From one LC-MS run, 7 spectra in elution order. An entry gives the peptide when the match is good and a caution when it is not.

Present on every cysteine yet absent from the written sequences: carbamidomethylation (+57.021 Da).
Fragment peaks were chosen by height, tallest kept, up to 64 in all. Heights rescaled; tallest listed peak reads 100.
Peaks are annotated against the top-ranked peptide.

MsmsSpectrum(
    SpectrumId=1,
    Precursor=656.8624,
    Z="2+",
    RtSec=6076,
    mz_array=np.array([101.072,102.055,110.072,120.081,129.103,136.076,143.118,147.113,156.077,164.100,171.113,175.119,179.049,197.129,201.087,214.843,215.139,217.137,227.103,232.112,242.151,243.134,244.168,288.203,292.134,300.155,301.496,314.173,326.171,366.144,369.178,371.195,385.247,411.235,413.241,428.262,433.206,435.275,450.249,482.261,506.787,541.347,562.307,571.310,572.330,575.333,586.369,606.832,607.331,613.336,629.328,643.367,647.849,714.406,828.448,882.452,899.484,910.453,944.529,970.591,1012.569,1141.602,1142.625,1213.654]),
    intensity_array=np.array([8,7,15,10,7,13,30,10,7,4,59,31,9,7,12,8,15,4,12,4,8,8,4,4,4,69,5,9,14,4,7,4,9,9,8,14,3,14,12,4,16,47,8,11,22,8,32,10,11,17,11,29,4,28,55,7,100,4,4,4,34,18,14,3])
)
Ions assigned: {"175.119": "y(1)", "288.203": "y(2)", "435.275": "y(3)", "572.330": "y(4)", "643.367": "y(5)", "714.406": "y(6)", "828.448": "y(7)", "899.484": "y(8)", "450.249": "y(8)(2+)", "1012.569": "y(9)", "506.787": "y(9)(2+)", "1141.602": "y(10)", "571.310": "y(10)(2+)", "606.832": "y(11)(2+)", "171.113": "b(2)", "300.155": "b(3)", "413.241": "b(4)", "882.452": "y(8)-NH3", "562.307": "y(10)-H2O(2+)", "143.118": "a(2)", "385.247": "a(4)", "647.849": "parent-NH3(2+)", "201.087": "internal-AE", "215.139": "internal-EI-CO", "243.134": "internal-EI", "314.173": "internal-AEI", "102.055": "immonium E", "110.072": "immonium H", "120.081": "immonium F", "607.331": "y(11)(2+) iso1"}
Proposed sequence: VAEIANAAHFIR selected as M+1 [99%]
PTMs: none
Formula: C59H94N18O16
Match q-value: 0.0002
Order not shown by the fragments: none

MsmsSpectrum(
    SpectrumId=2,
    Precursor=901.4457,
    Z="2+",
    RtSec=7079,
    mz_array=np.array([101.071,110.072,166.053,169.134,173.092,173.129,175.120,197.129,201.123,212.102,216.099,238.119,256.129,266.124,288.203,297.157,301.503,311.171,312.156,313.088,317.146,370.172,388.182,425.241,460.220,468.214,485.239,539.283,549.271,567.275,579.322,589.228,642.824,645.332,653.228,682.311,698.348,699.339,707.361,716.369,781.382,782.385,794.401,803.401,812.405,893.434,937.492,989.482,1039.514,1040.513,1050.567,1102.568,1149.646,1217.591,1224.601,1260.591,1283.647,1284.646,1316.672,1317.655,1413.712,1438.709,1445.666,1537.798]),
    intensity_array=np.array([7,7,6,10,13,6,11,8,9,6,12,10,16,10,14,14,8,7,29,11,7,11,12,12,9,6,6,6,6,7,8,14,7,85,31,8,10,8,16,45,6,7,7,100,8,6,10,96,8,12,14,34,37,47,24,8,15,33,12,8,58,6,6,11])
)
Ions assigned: {"175.120": "y(1)", "645.332": "y(6)", "716.369": "y(7)", "803.401": "y(8)", "989.482": "y(9)", "1102.568": "y(10)", "1217.591": "y(11)", "1316.672": "y(12)", "1413.712": "y(13)", "707.361": "y(13)(2+)", "173.092": "b(2)", "388.182": "b(4)", "485.239": "b(5)", "699.339": "b(7)", "256.129": "b(3)-H2O", "370.172": "b(4)-H2O", "468.214": "b(5)-NH3", "567.275": "b(6)-NH3", "682.311": "b(7)-NH3", "794.401": "b(8)-H2O", "169.134": "internal-PV-CO", "197.129": "internal-PV", "212.102": "internal-NP", "216.099": "internal-TN", "311.171": "internal-NPV", "312.156": "internal-PVD", "317.146": "internal-TTN", "425.241": "internal-PVDL", "698.348": "internal-PVDLWS", "101.071": "immonium Q"}
Proposed sequence: ATTNPVDLWSAPSSQAR selected as M+1 [99%]
PTMs: none
Formula: C77H121N23O27
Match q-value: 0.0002
Order not shown by the fragments: A1-T2, T3-N4, P12-A16

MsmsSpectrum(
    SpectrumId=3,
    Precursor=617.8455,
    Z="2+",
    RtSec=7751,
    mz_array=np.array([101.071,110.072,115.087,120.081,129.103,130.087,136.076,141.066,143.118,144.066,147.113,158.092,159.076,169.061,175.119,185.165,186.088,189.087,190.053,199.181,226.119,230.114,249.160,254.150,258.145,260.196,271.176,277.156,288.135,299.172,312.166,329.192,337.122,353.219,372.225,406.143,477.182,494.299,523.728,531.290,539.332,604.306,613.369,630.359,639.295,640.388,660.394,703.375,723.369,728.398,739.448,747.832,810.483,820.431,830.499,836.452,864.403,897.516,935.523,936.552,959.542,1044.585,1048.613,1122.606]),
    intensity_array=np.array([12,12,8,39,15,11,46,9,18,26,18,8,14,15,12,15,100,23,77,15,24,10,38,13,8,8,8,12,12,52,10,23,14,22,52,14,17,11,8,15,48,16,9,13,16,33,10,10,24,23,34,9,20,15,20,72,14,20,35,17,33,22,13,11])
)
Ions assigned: {"147.113": "y(1)", "260.196": "y(2)", "494.299": "y(4)", "723.369": "y(6)", "836.452": "y(7)", "935.523": "y(8)", "1048.613": "y(9)", "186.088": "b(2)", "299.172": "b(3)", "129.103": "y(1)-H2O", "130.087": "y(1)-NH3", "169.061": "b(2)-NH3", "158.092": "a(2)", "271.176": "a(3)", "120.081": "immonium F"}
Proposed sequence: ANLVINDSFIK selected as M+1 [99%]
PTMs: none
Formula: C56H92N14O17
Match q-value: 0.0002
Order not shown by the fragments: A1-N2, N6-D7, S8-F9

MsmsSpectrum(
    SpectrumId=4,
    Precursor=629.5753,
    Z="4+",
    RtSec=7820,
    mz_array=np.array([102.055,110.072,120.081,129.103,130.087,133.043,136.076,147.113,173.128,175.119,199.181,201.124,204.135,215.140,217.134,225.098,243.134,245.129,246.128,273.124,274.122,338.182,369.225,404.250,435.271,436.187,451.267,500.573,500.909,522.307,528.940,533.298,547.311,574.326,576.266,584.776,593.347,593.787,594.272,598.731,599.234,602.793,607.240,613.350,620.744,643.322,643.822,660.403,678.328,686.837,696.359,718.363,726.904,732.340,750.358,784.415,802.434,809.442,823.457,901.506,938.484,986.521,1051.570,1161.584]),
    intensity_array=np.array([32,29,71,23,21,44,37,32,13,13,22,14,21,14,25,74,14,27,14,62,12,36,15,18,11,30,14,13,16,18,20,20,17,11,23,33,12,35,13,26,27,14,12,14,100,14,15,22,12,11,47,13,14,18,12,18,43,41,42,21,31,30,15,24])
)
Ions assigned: {"147.113": "y(1)", "173.128": "y(3)(2+)", "574.326": "y(5)", "802.434": "y(7)", "901.506": "y(8)", "718.363": "y(12)(2+)", "225.098": "b(2)", "338.182": "b(3)", "451.267": "b(4)", "522.307": "b(5)", "593.347": "b(6)", "750.358": "b(13)(2+)", "500.573": "b(13)(3+)", "129.103": "y(1)-H2O", "130.087": "y(1)-NH3", "784.415": "y(7)-H2O", "217.134": "b(4)-H2O(2+)", "435.271": "internal-HIIA", "102.055": "immonium E", "110.072": "immonium H", "500.909": "b(13)(3+) iso1"}
Proposed sequence: SHIIAAEENLHHM[+15.9949]IVDLDNVVK selected as M+2 [95%]
PTMs: oxidation on M13
Formula: C109H177N31O35S
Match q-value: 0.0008
Order not shown by the fragments: S1-H2, E7-L10, H11-M13, D16-L17, D18-N19

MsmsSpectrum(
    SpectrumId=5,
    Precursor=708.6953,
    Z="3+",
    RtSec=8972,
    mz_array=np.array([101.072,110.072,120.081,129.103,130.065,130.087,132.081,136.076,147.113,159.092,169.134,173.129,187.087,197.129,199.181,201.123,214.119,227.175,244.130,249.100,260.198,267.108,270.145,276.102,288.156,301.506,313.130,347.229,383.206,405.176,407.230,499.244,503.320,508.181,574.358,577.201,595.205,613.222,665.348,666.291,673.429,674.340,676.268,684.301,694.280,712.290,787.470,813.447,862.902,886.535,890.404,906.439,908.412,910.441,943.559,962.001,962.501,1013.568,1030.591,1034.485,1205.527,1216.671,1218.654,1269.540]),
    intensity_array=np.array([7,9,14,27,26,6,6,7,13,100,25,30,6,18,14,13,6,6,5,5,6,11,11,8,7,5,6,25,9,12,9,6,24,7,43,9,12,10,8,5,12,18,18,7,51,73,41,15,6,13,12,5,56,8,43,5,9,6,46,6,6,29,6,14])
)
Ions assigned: {"147.113": "y(1)", "260.198": "y(2)", "347.229": "y(3)", "503.320": "y(5)", "574.358": "y(6)", "673.429": "y(7)", "787.470": "y(8)", "886.535": "y(9)", "943.559": "y(10)", "1030.591": "y(11)", "1216.671": "y(12)", "267.108": "b(2)", "613.222": "b(6)", "712.290": "b(7)", "405.176": "b(8)(2+)", "908.412": "b(9)", "129.103": "y(1)-H2O", "130.087": "y(1)-NH3", "1013.568": "y(11)-NH3", "249.100": "b(2)-H2O", "508.181": "b(5)-H2O", "694.280": "b(7)-H2O", "890.404": "b(9)-H2O", "684.301": "a(7)", "169.134": "internal-VP-CO", "173.129": "internal-SL-CO", "197.129": "internal-VP", "201.123": "internal-SL", "214.119": "internal-VN", "244.130": "internal-SGV", "383.206": "internal-PVW", "110.072": "immonium H", "159.092": "immonium W"}
Proposed sequence: EHGDSSVPVWSGVNVAGVSLK [99%]
PTMs: none
Formula: C93H146N26O31
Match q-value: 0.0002
Order not shown by the fragments: E1-H2, G3-S6, G17-V18

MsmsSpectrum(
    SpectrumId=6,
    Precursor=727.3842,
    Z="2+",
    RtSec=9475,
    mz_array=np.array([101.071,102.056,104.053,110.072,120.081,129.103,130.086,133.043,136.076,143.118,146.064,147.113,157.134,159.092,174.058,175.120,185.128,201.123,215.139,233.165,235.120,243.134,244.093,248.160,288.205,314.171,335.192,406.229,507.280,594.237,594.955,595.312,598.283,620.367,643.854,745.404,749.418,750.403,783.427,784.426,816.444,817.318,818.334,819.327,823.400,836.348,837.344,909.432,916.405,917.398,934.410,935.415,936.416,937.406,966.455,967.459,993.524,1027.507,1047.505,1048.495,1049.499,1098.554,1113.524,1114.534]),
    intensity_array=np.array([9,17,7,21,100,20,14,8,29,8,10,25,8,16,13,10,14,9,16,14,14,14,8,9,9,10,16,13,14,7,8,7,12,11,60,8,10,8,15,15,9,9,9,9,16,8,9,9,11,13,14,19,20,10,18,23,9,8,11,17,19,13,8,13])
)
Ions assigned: {"147.113": "y(1)", "335.192": "y(3)", "406.229": "y(4)", "243.134": "b(2)", "129.103": "y(1)-H2O", "130.086": "y(1)-NH3", "102.056": "a(1)", "215.139": "a(2)", "120.081": "immonium F"}
Proposed sequence: ELITNFISEATSK selected as M+1 [60%]

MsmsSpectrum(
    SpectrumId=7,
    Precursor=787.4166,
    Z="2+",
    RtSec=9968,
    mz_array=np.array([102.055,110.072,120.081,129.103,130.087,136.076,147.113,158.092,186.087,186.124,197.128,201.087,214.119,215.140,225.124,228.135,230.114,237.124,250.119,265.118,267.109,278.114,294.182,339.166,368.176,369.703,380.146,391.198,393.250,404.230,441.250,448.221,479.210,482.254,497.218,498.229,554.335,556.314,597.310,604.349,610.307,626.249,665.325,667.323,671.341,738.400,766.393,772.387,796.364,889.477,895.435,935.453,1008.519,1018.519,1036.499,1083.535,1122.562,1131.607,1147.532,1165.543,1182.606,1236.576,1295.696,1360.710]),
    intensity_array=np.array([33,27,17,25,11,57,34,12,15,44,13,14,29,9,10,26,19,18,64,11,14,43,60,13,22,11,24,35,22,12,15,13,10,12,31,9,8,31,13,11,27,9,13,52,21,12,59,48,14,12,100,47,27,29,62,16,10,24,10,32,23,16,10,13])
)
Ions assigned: {"147.113": "y(1)", "404.230": "y(3)", "604.349": "y(5)", "889.477": "y(8)", "1018.519": "y(9)", "1131.607": "y(10)", "1360.710": "y(12)", "214.119": "b(2)", "556.314": "b(5)", "129.103": "y(1)-H2O", "130.087": "y(1)-NH3", "186.124": "a(2)", "102.055": "immonium E"}
Proposed sequence: NVTQIEDAVSLWAK [99%]
PTMs: none
Formula: C70H112N18O23
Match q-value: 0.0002
Order not shown by the fragments: N1-V2, T3-Q4, D7-V9, S10-L11, W12-A13

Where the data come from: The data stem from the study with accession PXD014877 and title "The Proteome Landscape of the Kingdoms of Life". The sample: organism: Gallus gallus; fraction: high-pH fraction 7. The digestion used trypsin. The instrument was Q Exactive, and the fragmentation method was HCD.